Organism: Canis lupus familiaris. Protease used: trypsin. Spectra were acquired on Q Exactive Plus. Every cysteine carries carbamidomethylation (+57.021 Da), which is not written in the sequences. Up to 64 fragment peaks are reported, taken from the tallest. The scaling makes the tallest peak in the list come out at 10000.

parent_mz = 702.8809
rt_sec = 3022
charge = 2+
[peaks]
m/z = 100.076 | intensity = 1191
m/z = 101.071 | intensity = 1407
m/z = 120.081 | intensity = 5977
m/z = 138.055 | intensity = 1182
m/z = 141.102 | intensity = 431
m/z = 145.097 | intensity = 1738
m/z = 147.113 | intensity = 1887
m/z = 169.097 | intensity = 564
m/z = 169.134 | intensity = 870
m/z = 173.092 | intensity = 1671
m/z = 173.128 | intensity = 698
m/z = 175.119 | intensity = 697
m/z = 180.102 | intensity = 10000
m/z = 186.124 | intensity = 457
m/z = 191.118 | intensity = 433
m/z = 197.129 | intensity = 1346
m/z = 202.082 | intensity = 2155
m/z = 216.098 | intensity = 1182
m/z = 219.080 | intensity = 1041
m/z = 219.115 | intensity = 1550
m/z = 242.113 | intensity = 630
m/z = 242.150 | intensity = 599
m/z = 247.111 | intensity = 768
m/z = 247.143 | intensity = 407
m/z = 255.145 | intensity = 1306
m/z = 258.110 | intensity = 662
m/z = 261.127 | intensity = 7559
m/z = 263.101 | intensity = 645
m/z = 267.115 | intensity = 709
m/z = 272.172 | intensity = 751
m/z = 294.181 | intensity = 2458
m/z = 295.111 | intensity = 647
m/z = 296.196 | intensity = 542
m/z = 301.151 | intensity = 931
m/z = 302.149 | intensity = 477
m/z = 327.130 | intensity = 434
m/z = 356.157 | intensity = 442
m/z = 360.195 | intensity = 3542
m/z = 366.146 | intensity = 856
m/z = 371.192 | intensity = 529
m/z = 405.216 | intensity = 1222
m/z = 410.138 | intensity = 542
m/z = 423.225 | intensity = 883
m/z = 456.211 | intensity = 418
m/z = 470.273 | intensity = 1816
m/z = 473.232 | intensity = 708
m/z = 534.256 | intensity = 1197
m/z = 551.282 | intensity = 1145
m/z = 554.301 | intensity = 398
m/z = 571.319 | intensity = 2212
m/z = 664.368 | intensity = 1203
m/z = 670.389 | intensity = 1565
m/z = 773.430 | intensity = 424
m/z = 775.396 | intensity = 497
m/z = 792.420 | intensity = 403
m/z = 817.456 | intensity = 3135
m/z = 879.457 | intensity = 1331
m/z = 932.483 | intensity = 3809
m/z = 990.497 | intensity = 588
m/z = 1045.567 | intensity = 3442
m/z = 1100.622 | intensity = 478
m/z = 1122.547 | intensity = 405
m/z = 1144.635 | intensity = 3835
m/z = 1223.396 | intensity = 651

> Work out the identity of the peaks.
{"F immonium": 120.081, "y1": 175.119, "b2-CH4SO": 197.129, "int M[Oxidation]V-CO": 219.115, "int M[Oxidation]V": 247.111, "int FV": 247.143, "y2-NH3": 255.145, "b2": 261.127, "int DF": 263.101, "y2": 272.172, "b3-CH4SO": 296.196, "b3": 360.195, "y4": 470.273, "y5": 571.319, "y6": 670.389, "y7": 817.456, "y8": 932.483, "y9": 1045.567, "y10": 1144.635}

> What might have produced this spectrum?
IM[Oxidation]VLDFVTPTPR
Confidence in the match: near certain
Probably co-isolated: ATSNVFAM[Oxidation]FDQSQIQEFK (3+), giving y1 147.113, b2 173.092, y2 294.181, y3 423.225, b5 473.232, y4 551.282, y5 664.368, y6 792.420, y7 879.457, y9 1122.547